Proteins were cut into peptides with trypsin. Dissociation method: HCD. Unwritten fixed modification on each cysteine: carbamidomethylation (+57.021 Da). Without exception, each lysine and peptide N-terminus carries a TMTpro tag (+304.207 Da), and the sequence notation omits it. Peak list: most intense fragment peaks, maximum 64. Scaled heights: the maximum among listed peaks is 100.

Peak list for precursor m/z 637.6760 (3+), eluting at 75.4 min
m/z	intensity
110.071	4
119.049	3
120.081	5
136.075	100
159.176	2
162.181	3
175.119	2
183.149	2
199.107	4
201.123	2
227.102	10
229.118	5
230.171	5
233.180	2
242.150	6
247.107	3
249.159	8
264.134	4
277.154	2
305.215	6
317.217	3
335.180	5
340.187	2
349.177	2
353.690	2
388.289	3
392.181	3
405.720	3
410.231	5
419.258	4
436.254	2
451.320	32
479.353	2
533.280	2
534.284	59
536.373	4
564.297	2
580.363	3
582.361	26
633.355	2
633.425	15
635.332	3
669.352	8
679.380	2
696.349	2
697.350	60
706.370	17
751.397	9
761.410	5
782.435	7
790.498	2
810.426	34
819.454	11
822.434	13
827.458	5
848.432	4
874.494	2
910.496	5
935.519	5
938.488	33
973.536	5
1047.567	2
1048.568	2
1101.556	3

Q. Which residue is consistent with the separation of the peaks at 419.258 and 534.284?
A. Observed difference: 115.026. Matching residue: aspartate (D). Residue mass: 115.027.

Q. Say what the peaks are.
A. 451.320 -> y1 +K | 582.361 -> y2 +M | 973.536 -> y5 +YLD | 419.258 -> b1 +N | 534.284 -> b2 +D | 697.350 -> b3 +Y | 810.426 -> b4 +L | 938.488 -> b5 +Q | 1101.556 -> b6 +Y | 679.380 -> y3-18 | 669.352 -> a3 | 782.435 -> a4 | 910.496 -> a5 | 201.123 -> internal-LD-28 | 229.118 -> internal-LD | 242.150 -> internal-LQ | 249.159 -> internal-YL-28 | 277.154 -> internal-YL | 392.181 -> internal-DYL | 136.075 -> immonium Y | 305.215 -> cleaved tag

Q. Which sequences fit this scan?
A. {"NDYLQYLDMK": "firm"}
Likely also present: QAEQLVFPLEK (3+, m/z 637.38): 580.363 -> y2 | 633.355 -> b3 | 761.410 -> b4 | 790.498 -> y4 | 874.494 -> b5